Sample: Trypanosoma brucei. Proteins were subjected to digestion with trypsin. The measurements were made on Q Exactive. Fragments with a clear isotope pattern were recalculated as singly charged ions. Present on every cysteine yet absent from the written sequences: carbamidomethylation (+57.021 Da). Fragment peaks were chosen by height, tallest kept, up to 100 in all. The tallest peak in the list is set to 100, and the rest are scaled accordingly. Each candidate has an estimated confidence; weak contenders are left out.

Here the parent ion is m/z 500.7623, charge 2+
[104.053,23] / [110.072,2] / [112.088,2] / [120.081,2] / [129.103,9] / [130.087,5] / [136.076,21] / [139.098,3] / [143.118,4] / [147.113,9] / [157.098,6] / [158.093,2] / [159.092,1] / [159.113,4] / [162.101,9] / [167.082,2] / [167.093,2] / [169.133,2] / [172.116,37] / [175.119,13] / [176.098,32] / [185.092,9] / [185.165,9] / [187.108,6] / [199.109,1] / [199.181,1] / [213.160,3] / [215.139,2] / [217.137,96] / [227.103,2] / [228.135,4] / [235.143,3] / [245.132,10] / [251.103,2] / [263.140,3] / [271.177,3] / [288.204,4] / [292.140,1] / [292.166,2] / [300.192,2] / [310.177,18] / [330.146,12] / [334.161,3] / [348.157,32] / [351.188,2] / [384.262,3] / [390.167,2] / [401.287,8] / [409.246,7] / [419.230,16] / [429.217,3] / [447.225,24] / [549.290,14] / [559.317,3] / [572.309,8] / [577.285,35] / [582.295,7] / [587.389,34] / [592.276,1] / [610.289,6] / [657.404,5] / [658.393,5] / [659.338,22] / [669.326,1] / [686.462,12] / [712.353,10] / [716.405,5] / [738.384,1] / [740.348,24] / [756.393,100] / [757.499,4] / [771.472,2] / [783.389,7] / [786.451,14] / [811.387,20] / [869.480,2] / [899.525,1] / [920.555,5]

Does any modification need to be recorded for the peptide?
No, none to report.

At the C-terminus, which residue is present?
The residue is lysine (K).

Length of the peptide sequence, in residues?
Length: 8 residues.

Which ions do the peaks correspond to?
| m/z | ion |
|---|---|
| 756.393 | y(6) |
| 217.137 | a(2) |
| 348.157 | int PSY |
| 447.225 | int PSYV |
| 104.053 | Imm-M |
| 659.338 | y(5) |
| 136.076 | Imm-Y |
| 310.177 | y(2) |
| 330.146 | int PSY-H2O |
| 245.132 | b(2) |
| 147.113 | y(1) |
| 129.103 | y(1)-H2O |
| 572.309 | y(4) |
| 409.246 | y(3) |
| 610.289 | int PSYVY |
| 130.087 | y(1)-NH3 |
| 429.217 | b(4) |
| 292.166 | y(2)-H2O |
| 869.480 | y(7) |
| 738.384 | y(6)-H2O |
| 592.276 | b(5) |

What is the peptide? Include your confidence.
MLPSYVYK [high, 99%]

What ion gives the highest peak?
The peak at m/z 756.393 is the ion y(6), which here means the last 6 residues (PSYVYK), charge 1+.

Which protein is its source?
Phosphotransferase (Tb10.70.5800, Q38C41), residues 69 to 76; the same sequence is also encoded elsewhere (other genes: 1).